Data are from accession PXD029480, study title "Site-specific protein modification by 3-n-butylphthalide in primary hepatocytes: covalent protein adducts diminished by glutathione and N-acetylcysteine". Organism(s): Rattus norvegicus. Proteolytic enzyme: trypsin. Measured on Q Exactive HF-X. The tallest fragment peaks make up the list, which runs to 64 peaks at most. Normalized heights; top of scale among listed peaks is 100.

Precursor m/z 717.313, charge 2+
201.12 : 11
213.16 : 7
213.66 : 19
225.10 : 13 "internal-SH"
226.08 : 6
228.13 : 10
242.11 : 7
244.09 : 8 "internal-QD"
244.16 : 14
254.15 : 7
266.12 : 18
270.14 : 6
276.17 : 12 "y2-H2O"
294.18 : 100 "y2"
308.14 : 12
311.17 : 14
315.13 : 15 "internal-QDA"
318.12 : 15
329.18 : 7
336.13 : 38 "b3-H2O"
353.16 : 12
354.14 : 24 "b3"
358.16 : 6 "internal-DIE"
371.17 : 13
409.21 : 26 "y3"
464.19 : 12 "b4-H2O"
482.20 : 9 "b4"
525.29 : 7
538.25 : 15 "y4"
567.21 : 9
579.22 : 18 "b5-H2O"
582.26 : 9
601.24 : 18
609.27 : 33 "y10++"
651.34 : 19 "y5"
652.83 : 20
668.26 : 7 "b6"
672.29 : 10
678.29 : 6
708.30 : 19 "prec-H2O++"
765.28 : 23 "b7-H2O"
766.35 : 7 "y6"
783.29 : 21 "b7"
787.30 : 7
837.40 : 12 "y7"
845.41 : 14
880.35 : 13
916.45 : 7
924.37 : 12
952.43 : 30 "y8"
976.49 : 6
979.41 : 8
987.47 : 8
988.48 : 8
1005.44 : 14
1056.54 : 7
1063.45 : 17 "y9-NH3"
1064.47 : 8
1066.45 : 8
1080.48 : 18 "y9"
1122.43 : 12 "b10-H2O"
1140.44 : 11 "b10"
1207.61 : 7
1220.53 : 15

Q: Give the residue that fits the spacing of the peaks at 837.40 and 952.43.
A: Difference 115.03, in line with aspartate (D) (residue mass 115.03).

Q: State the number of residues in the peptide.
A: It contains 12 residues.

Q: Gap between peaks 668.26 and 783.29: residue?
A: Difference 115.03, in line with aspartate (D) (residue mass 115.03).

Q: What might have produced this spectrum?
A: ESHQDADIEDFK - confident, 99%

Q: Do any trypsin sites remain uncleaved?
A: It has none.

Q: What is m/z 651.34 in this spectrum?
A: For m/z 651.34, the assignment is y5: the last 5 residues (IEDFK), charge 1+.